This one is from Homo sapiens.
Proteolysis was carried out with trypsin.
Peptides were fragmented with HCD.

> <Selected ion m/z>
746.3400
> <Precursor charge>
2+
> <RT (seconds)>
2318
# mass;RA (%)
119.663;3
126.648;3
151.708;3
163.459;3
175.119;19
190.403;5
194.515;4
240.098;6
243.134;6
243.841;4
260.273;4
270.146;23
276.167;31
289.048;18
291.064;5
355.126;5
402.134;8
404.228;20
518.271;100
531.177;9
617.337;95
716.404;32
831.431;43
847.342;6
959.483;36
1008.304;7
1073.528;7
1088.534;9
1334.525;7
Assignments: y1 175.119; internal-IE 243.134; y2 276.167; y3 404.228; y4 518.271; y5 617.337; y6 716.404; y7 831.431; y8 959.483; y9 1088.534
First choice: (+43.01)-SC(+57.02)IEQDVVNQTR, probability 0.90
Modified residues: carbamylation on the N-terminus and carbamidomethylation on C2; Formula: C58H98N20O24S; Calculated monoisotopic mass: 1490.6784 Da; Error: -8.6 ppm; Source protein: Gametocyte-specific factor 1 (GTSF1, Q8WW33); Protein's organism: Homo sapiens; Measured neutral mass: 1490.665 Da; Residues whose order the peaks leave open: S1-I3